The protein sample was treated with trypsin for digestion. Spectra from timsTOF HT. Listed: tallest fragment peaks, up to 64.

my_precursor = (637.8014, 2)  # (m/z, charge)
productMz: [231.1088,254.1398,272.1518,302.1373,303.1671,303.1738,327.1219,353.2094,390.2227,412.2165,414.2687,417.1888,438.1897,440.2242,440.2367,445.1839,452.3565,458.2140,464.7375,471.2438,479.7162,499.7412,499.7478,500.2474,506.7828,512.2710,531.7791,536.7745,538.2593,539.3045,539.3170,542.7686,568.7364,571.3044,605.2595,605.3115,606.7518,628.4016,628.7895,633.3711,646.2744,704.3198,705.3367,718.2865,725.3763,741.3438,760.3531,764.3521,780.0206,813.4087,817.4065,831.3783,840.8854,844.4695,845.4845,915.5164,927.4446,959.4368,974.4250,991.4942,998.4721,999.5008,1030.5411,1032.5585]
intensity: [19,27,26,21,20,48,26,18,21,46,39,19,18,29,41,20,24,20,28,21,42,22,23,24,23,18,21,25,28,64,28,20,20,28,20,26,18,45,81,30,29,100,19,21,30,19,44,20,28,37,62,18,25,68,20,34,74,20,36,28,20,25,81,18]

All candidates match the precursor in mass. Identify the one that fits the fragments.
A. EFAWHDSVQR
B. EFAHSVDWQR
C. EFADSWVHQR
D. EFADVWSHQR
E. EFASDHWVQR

EFADSWVHQR, labeled C. Matching the b and y ions to the spectrum gives 4 for A, 4 for B, 7 for C, 5 for D and 5 for E.

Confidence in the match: almost certain, 99%
Matched peaks: [(303.17, "y2"), (440.24, "y3"), (499.74, "y8++"), (500.25, "y8++ iso1"), (539.30, "y4"), (628.79, "p-H2O++"), (718.29, "b6-H2O"), (725.38, "y5"), (927.44, "y7"), (998.47, "y8")]